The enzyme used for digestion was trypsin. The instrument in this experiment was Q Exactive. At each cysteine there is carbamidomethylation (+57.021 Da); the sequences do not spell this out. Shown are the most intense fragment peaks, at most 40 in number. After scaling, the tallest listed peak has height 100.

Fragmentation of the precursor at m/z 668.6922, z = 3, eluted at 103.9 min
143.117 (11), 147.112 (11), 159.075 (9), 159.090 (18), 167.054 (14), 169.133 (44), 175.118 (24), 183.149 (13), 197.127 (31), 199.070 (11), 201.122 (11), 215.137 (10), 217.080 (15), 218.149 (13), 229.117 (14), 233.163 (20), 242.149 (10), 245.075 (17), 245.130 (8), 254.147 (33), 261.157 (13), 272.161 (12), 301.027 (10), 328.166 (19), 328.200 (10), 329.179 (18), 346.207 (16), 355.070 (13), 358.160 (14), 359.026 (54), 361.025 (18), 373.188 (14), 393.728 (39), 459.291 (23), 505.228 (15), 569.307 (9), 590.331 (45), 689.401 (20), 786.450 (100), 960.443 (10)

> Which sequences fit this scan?
GTLFLDEISELPVMLQAK (confidence 99%)

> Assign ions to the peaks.
147.112 -> y1; 159.075 -> b2; 169.133 -> internal PV-CO; 197.127 -> internal PV; 199.070 -> internal SE-H2O; 201.122 -> y2-NH3; 215.137 -> internal TL; 217.080 -> internal SE; 218.149 -> y2; 229.117 -> internal LD; 233.163 -> internal LF-CO; 242.149 -> internal LQ; 245.075 -> internal DE; 245.130 -> internal ML; 254.147 -> b3-H2O; 261.157 -> internal LF; 272.161 -> b3; 328.166 -> internal PVM; 329.179 -> y3-NH3; 346.207 -> y3; 358.160 -> internal LDE; 373.188 -> internal MLQ; 393.728 -> y7++; 459.291 -> y4; 505.228 -> internal FLDE; 569.307 -> internal PVMLQ; 590.331 -> y5; 689.401 -> y6; 786.450 -> y7

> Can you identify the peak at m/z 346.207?
The peak at m/z 346.207 is the ion y3, which here means the last 3 residues (QAK), charge 1+.

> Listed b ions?
b2 and b3.